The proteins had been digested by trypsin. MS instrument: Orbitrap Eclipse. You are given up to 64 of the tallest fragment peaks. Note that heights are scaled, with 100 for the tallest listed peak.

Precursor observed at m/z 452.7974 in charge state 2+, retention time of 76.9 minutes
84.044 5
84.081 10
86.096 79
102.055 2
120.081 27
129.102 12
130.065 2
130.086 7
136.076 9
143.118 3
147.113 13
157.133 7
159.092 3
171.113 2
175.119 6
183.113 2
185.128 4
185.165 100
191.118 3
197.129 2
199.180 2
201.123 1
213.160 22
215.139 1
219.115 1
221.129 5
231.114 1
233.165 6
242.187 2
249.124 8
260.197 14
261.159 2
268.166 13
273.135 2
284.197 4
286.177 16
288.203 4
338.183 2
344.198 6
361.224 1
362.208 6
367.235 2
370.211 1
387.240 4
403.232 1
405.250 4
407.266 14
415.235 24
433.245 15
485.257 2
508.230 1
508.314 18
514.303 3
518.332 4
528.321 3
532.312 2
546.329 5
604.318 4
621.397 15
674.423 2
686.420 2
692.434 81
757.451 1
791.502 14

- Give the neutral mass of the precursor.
  903.580 Da, i.e. (m/z − 1.00728) × 2.

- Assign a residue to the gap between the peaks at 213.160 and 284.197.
  The spacing of 71.037 matches alanine (A), whose residue mass is 71.037.

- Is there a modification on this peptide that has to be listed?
  Nope.

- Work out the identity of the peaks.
  84.081 = Imm-K-NH3, 86.096 = Imm-L/I, 120.081 = Imm-F, 129.102 = y1-H2O, 130.086 = y1-NH3, 143.118 = int. VA-CO, 147.113 = y1, 157.133 = int. AL-CO, 171.113 = int. VA, 185.128 = int. AL, 185.165 = a2, 197.129 = int. LT-H2O, 213.160 = b2, 215.139 = int. LT, 221.129 = int. TF-CO, 231.114 = int. TF-H2O, 233.165 = int. FI-CO, 242.187 = y2-H2O, 249.124 = int. TF, 260.197 = y2, 261.159 = int. FI, 268.166 = int. ALT-H2O, 284.197 = b3, 286.177 = int. ALT, 344.198 = int. LTF-H2O, 362.208 = int. LTF, 407.266 = y3, 433.245 = int. ALTF, 508.314 = y4, 621.397 = y5, 674.423 = y6-H2O, 692.434 = y6, 791.502 = y7

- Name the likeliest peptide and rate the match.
  LVALTFIK
Confidence in the match: 99%
Competing matches: none in contention